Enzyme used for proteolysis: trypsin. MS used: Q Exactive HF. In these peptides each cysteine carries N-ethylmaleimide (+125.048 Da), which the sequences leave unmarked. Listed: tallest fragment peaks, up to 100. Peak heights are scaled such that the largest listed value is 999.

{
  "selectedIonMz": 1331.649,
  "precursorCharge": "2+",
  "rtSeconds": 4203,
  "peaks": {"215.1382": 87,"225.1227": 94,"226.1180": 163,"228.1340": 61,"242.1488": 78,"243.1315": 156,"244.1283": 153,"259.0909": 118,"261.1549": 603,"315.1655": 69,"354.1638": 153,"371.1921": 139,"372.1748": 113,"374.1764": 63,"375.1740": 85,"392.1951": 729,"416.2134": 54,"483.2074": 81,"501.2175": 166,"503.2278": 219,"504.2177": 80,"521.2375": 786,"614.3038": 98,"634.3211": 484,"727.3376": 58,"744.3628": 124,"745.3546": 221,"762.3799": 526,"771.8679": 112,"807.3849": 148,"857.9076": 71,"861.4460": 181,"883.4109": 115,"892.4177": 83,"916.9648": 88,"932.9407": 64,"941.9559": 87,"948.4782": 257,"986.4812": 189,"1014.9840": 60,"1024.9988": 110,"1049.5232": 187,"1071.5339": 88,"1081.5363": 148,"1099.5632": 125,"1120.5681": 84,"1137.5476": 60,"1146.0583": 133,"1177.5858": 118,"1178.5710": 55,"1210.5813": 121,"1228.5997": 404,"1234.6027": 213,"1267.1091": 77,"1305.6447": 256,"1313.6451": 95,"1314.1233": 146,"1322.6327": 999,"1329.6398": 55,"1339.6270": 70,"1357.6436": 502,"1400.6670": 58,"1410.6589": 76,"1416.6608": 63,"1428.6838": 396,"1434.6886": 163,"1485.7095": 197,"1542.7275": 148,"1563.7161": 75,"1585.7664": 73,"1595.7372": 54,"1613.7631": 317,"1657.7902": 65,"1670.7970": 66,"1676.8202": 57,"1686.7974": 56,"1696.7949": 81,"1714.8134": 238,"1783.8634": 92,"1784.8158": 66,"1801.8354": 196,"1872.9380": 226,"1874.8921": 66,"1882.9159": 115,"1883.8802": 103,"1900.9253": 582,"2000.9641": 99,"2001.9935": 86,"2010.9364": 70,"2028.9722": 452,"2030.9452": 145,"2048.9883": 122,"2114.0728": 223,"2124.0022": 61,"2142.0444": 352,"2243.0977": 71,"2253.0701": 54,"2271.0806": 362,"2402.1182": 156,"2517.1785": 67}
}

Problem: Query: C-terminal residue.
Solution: K (lysine).

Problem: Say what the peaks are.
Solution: 261.1549 y2 +NK, 392.1951 y3 +M, 521.2375 y4 +E, 634.3211 y5 +I, 762.3799 y6 +Q, 861.4460 y7 +V, 948.4782 y8 +S, 1049.5232 y9 +T, 1120.5681 y10 +A, 1177.5858 y11 +G, 1234.6027 y12 +G, 1305.6447 y13 +A, 1434.6886 y14 +E, 1563.7161 y15 +E, 1676.8202 y16 +L, 916.9648 y17^2+ +R, 2048.9883 y19 +SE, 1024.9988 y19^2+, 1081.5363 y20^2+ +I, 1146.0583 y21^2+ +E, 1210.5813 y22^2+ +E, 1267.1091 y23^2+ +L, 243.1315 b2 +EL, 372.1748 b3 +E, 501.2175 b4 +E, 614.3038 b5 +I, 986.4812 b8 +SER, 1099.5632 b9 +L, 1228.5997 b10 +E, 1357.6436 b11 +E, 1428.6838 b12 +A, 1485.7095 b13 +G, 1542.7275 b14 +G, 771.8679 b14^2+, 1613.7631 b15 +A, 807.3849 b15^2+, 1714.8134 b16 +T, 857.9076 b16^2+, 1801.8354 b17 +S, 1900.9253 b18 +V, 2028.9722 b19 +Q, 1014.9840 b19^2+, 2142.0444 b20 +I, 1071.5339 b20^2+, 2271.0806 b21 +E, 2402.1182 b22 +M, 244.1283 y2-NH3, 375.1740 y3-NH3, 503.2278 y4-H2O, 504.2177 y4-NH3, 744.3628 y6-H2O, 745.3546 y6-NH3, 1416.6608 y14-H2O, 1137.5476 y21-NH3^2+, 225.1227 b2-H2O, 354.1638 b3-H2O, 483.2074 b4-H2O, 1339.6270 b11-H2O, 1410.6589 b12-H2O, 1595.7372 b15-H2O, 1696.7949 b16-H2O, 1784.8158 b17-NH3, 892.4177 b17-H2O^2+, 1882.9159 b18-H2O, 1883.8802 b18-NH3, 941.9559 b18-H2O^2+, 2010.9364 b19-H2O, 2253.0701 b21-H2O, 215.1382 a2, 1585.7664 a15, 2000.9641 a19, 2243.0977 a21, 1322.6327 precursor-H2O^2+, 228.1340 internal-VQ, 242.1488 internal-QI, 259.0909 internal-EE, 315.1655 internal-SVQ, 371.1921 internal-QIE, 374.1764 internal-IEM, 416.2134 internal-TSVQ

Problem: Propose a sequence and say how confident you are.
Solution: ELEEISERLEEAGGATSVQIEMNK [99%]

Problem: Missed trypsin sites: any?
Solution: 1, after R8.

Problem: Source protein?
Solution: Myosin-6 (Myh6, P02563), residues 1143 to 1166; the same sequence is also encoded elsewhere (other genes: 3).

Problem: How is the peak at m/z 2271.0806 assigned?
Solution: The m/z 2271.0806 peak is b21, meaning the first 21 residues (ELEEISERLEEAGGATSVQIE), charge 1+.